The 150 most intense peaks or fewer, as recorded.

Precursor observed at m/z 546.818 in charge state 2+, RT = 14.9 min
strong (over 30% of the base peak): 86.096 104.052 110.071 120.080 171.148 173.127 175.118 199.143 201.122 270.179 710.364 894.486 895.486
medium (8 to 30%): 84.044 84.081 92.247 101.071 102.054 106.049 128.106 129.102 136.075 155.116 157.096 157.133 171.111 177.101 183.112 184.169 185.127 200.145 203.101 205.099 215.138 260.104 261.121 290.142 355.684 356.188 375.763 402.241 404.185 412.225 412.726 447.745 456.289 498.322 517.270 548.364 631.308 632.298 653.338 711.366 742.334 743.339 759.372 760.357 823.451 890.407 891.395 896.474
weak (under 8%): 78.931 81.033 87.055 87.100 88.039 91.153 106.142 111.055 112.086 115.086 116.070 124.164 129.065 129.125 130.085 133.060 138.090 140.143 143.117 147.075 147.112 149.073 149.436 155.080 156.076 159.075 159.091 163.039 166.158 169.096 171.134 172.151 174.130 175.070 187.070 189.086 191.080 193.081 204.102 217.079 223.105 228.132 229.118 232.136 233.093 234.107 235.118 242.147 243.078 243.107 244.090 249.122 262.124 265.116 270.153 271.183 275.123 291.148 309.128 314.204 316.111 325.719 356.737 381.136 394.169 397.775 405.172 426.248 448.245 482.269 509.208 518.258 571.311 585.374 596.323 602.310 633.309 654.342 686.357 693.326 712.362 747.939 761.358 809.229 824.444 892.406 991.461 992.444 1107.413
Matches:
#1 VVALGGGHGLGR (99%)
Mods: none
Chemical formula: C47H81N17O13
Intensity explained: 46%
Backbone bonds with an ion: 8 of 11
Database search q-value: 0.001
Residues whose order the peaks leave open: G7-H8, G9-L10
Peak annotations: 171.148: a(2); 710.364: y(8); 86.096: imm L/I; 199.143: b(2); 175.118: y(1); 110.071: imm H; 894.486: y(10); 270.179: b(3); 895.486: y(10) 13C; 823.451: y(9); 412.225: y(9)^2; 711.366: y(8) 13C; 157.133: int. AL-CO; 355.684: y(8)^2; 447.745: y(10)^2; 653.338: y(7); 402.241: y(4); 185.127: int. AL; 412.726: y(9)^2 13C; 171.111: int. VA; 200.145: b(2) 13C; 356.188: y(8)^2 13C; 172.151: a(2) 13C; 112.086: imm R-NH3; 242.147: int. ALG; 271.183: b(3) 13C; 654.342: y(7) 13C; 228.132: int. LGG; 693.326: y(8)-NH3; 596.323: y(6); 448.245: y(10)^2 13C; 143.117: int. VA-CO; 309.128: int. GGGH; 232.136: y(2); 87.100: imm L/I 13C

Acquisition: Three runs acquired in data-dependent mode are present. Protease used: trypsin. Fragmentation was carried out by HCD.